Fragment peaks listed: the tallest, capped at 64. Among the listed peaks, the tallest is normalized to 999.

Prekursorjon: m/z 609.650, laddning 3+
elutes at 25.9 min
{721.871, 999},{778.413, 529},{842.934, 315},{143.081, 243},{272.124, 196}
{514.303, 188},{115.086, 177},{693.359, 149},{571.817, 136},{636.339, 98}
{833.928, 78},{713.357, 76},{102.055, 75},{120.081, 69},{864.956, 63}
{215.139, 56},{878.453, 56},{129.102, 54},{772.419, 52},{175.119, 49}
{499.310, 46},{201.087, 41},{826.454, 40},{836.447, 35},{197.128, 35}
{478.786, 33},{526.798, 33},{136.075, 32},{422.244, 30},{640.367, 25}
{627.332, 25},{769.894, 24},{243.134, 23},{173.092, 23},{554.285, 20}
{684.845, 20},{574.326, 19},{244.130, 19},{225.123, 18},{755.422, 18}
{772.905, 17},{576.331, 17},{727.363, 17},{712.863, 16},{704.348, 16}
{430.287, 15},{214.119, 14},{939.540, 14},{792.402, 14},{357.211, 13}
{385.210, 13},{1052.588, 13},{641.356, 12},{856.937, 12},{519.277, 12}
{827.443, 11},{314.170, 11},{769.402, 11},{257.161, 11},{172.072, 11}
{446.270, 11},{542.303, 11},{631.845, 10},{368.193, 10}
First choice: AAELGNEDALANVERVR, 99%
Modified residues: none; Elemental formula: C75H127N25O28; Intensity explained: 86%; Cleavages seen: 12 of 16; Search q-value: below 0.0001; Protein match: Sel1 domain protein repeat-containing protein (Amuc_2163, B2UPU2); Organism: Akkermansia muciniphila
Matched peaks:
{721.871, 999} y13(2+),{778.413, 529} y14(2+),{842.934, 315} y15(2+),{143.081, 243} b2,{272.124, 196} b3
{514.303, 188} y9(2+),{115.086, 177} a2,{693.359, 149} y12(2+),{571.817, 136} y10(2+),{636.339, 98} y11(2+)
{833.928, 78} y15-18(2+),{713.357, 76} y13-17(2+),{102.055, 75} Imm-E,{120.081, 69} ?,{864.956, 63} ?
{215.139, 56} internal-EL-28,{878.453, 56} y16(2+),{129.102, 54} ?,{772.419, 52} ?,{175.119, 49} y1
{499.310, 46} ?,{201.087, 41} internal-AE,{826.454, 40} y7-17,{836.447, 35} ?,{197.128, 35} ?
{478.786, 33} y8(2+),{526.798, 33} ?,{136.075, 32} ?,{422.244, 30} y7(2+),{640.367, 25} ?
{627.332, 25} y11-18(2+),{769.894, 24} y14-17(2+),{243.134, 23} internal-EL,{173.092, 23} internal-AE-28,{554.285, 20} ?
{684.845, 20} y12-17(2+),{574.326, 19} ?,{244.130, 19} a3,{225.123, 18} internal-EL-18,{755.422, 18} y6-17
{772.905, 17} ?,{576.331, 17} ?,{727.363, 17} ?,{712.863, 16} y13-18(2+),{704.348, 16} ?
{430.287, 15} y3,{214.119, 14} internal-NV,{939.540, 14} y8-17,{792.402, 14} ?,{357.211, 13} a4
{385.210, 13} b4,{1052.588, 13} ?,{641.356, 12} ?,{856.937, 12} ?,{519.277, 12} y14(3+)
{827.443, 11} ?,{314.170, 11} internal-AEL,{769.402, 11} y14-18(2+),{257.161, 11} y2-17,{172.072, 11} internal-GN
{446.270, 11} ?,{542.303, 11} y4-17,{631.845, 10} ?,{368.193, 10} ?

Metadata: The sample under study is from Akkermansia muciniphila ATCC BAA-835. The sample: strain: MucT (ATCC BAA-835); material: cells; medium: basal medium; treatment: vehicle control; time: 12 h. For digestion, trypsin was used. Recorded with HCD fragmentation (instrument: Orbitrap Exploris 480).